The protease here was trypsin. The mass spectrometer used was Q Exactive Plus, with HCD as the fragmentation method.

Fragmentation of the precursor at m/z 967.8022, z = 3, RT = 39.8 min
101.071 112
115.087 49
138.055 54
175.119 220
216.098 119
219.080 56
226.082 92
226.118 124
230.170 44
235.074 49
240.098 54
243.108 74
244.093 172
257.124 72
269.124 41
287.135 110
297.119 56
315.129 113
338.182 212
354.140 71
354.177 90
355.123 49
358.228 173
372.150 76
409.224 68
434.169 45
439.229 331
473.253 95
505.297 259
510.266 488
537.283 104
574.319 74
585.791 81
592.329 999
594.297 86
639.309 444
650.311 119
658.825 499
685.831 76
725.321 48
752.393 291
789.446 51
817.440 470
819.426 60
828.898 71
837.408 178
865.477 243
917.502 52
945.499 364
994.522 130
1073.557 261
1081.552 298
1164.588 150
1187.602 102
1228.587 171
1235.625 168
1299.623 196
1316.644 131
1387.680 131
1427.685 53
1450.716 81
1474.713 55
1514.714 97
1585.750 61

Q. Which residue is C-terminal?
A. Arginine (R)

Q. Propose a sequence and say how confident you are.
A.
  (tmt)-QFSPQQQNEASQAM(ox)SELLEATYR	firm

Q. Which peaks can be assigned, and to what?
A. 175.12 y1 | 338.18 y2 | 439.23 y3 | 510.27 y4 | 639.31 y5 | 752.39 y6 | 865.48 y7 | 994.52 y8 | 1081.55 y9 | 1228.59 y10 | 1299.62 y11 | 650.31 y11(2+) | 1427.69 y12 | 1514.71 y13 | 1585.75 y14 | 358.23 b1 | 505.30 b2 | 592.33 b3 | 817.44 b5 | 945.50 b6 | 1073.56 b7 | 1187.60 b8 | 1316.64 b9 | 1387.68 b10 | 1474.71 b11 | 1164.59 y10-64 | 1235.63 y11-64 | 1450.72 y13-64 | 574.32 b3-18 | 789.45 a5 | 917.50 a6 | 216.10 SQ internal | 219.08 AM(ox) internal | 226.08 NE-18 internal | 226.12 PQ internal | 235.07 M(ox)S internal | 243.11 QN internal | 244.09 NE internal | 257.12 QQ internal | 269.12 ASQ-18 internal | 287.14 ASQ internal | 297.12 NEA-18 internal | 315.13 NEA internal | 354.14 QNE-18 internal | 354.18 PQQ internal | 372.15 QNE internal | 434.17 SQAM(ox) internal | 725.32 PQQQNE internal | 101.07 Q immonium | 230.17 intact tag

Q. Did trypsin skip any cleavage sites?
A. Count: 0.

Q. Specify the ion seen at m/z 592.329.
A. The signal at m/z 592.329 is annotated b3: the first 3 residues (QFS), charge 1+.

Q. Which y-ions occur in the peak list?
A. y1, y2, y3, y4, y5, y6, y7, y8, y9, y10, y11, y12, y13 and y14.